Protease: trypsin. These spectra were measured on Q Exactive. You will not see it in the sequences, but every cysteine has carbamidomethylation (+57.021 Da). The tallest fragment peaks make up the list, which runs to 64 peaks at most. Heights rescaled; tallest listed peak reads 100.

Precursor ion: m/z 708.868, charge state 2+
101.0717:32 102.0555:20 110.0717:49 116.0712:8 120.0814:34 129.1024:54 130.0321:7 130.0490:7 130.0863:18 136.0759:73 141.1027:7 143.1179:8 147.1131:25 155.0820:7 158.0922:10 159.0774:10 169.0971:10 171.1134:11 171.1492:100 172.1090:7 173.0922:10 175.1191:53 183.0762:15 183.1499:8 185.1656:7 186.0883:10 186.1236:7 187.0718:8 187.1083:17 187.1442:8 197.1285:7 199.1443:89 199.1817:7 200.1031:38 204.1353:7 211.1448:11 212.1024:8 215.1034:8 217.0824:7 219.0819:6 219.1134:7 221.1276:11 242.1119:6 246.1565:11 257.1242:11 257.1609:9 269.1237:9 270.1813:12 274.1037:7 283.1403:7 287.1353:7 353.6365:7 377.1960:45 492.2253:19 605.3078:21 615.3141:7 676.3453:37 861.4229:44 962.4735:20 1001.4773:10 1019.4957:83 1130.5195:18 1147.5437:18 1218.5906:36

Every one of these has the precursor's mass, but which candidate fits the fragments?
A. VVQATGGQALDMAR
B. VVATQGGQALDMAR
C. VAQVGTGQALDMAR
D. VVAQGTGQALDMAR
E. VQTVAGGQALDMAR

Answer: D

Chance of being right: 99%
Peaks accounted for: 101.0717 -> imm. Q, 143.1179 -> internal VA-CO, 158.0922 -> y1-NH3, 159.0774 -> internal GT, 171.1134 -> internal VA, 171.1492 -> a2, 172.1090 -> internal AQ-CO, 175.1191 -> y1, 186.0883 -> internal QG, 199.1443 -> b2, 200.1031 -> internal AQ, 246.1565 -> y2, 257.1242 -> internal AQG, 269.1237 -> internal QGT-H2O, 270.1813 -> b3, 287.1353 -> internal QGT, 377.1960 -> y3, 492.2253 -> y4, 605.3078 -> y5, 676.3453 -> y6, 861.4229 -> y8, 962.4735 -> y9, 1001.4773 -> y10-H2O, 1019.4957 -> y10, 1130.5195 -> y11-NH3, 1147.5437 -> y11, 1218.5906 -> y12